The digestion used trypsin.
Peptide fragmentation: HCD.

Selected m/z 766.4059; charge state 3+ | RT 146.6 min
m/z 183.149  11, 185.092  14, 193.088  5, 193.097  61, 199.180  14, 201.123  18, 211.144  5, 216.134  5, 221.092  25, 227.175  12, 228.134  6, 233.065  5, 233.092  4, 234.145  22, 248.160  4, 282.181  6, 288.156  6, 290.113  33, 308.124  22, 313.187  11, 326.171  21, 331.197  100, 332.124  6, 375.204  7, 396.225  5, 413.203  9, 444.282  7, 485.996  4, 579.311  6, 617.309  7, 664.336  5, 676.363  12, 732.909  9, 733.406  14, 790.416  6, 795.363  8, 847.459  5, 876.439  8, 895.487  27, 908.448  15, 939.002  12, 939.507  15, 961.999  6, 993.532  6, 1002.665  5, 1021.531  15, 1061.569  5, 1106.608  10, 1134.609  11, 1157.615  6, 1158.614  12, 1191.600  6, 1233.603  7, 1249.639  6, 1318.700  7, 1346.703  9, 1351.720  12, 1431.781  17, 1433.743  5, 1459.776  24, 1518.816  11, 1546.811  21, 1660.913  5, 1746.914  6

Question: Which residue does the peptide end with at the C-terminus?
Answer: Residue: lysine (K).

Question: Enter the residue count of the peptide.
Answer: The peptide has 21 residues.

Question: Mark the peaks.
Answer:
  234.15 y2
  331.20 y3
  444.28 y4
  1351.72 y12
  676.36 y12^2
  732.91 y13^2
  790.42 y14^2
  895.49 y16^2
  939.00 y17^2
  221.09 b2
  308.12 b3
  216.13 y2-H2O
  313.19 y3-H2O
  290.11 b3-H2O
  193.10 a2
  183.15 int. PL-CO
  185.09 int. SP
  199.18 int. LL-CO
  201.12 int. SL
  211.14 int. PL
  227.18 int. LL
  288.16 int. SLS
  326.17 int. PLD
  413.20 int. SPLD
  733.41 y13^2 iso1
  939.51 y17^2 iso1

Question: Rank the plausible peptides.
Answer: GYSLSPLDIPERPADELLPSK (confidence 99%)

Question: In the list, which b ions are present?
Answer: b2 and b3.

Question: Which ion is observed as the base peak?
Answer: The ion y3 gives the peak at m/z 331.197; it corresponds to the last 3 residues (PSK), charge 1+.